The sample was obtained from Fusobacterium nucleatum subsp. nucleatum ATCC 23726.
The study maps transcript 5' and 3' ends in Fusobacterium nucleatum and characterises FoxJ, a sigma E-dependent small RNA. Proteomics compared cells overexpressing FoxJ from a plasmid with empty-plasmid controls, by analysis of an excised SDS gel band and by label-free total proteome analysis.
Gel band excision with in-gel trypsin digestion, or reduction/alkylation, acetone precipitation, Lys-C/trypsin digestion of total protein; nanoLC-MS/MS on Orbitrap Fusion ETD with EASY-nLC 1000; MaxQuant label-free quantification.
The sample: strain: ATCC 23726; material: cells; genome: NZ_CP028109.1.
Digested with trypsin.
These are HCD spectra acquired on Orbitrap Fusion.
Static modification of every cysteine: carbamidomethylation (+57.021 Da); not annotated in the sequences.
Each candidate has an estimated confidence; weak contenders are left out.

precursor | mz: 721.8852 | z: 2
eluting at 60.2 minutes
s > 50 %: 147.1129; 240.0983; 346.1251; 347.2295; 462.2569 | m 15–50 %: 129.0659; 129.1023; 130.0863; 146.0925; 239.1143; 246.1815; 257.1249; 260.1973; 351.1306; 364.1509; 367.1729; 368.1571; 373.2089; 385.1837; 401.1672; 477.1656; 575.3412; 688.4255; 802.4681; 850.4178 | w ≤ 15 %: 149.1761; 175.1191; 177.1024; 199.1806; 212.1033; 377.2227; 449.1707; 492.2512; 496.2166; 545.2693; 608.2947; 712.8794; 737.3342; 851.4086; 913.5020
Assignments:
147.1129  y1
260.1973  y2
347.2295  y3
462.2569  y4
575.3412  y5
688.4255  y6
802.4681  y7
257.1249  b2
385.1837  b3
129.1023  y1-H2O
130.0863  y1-NH3
913.5020  y8-NH3
239.1143  b2-H2O
240.0983  b2-NH3
367.1729  b3-H2O
368.1571  b3-NH3
496.2166  b4-NH3
737.3342  b6-H2O
850.4178  b7-H2O
851.4086  b7-NH3
712.8794  precursor-H2O^2
Peptide candidates: {"QQQQQNLLN(deam)SLK": "99%"}
Mods: deamidation on N9
Chemical formula: C60H103N19O22
Calculated monoisotopic mass: 1441.7525 Da
Explained intensity: 65%
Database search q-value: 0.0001
Protein's organism: Fusobacterium nucleatum
Measured neutral mass: 1441.756 Da
Residues the ladder does not order: none